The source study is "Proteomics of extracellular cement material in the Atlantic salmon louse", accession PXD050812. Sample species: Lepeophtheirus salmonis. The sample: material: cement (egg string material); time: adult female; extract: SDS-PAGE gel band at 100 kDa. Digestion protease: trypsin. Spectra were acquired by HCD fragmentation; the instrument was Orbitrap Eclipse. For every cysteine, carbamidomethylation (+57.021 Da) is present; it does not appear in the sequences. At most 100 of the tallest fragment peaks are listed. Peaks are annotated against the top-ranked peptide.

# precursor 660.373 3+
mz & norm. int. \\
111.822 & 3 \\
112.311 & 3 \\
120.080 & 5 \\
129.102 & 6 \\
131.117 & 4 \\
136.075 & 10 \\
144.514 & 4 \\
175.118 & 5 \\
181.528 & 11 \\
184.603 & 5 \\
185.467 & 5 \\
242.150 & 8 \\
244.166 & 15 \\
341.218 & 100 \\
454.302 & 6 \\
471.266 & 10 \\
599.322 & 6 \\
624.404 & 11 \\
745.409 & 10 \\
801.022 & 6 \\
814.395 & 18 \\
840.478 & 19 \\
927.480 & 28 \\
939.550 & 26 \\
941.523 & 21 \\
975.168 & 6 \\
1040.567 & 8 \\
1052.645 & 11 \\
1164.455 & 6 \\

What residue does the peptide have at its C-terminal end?
The residue is lysine (K).

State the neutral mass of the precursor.
Computed: 1978.097 Da. Method: (m/z − 1.00728) × 3.

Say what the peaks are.
y2 +PK (244.166); y3 +P (341.218); y4 +I (454.302); y6 +VA (624.404); y8 +SE (840.478); y9 +V (939.550); y10 +I (1052.645); b2 +LQ (242.150); b7 (814.395); b8 +I (927.480); b9 +I (1040.567); y1-H2O (129.102)

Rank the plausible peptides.
LQSEIENIIVSEVAIPPK, 0.99

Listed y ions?
y2, y3, y4, y6, y8, y9 and y10.

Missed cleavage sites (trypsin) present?
Missed cleavages: none.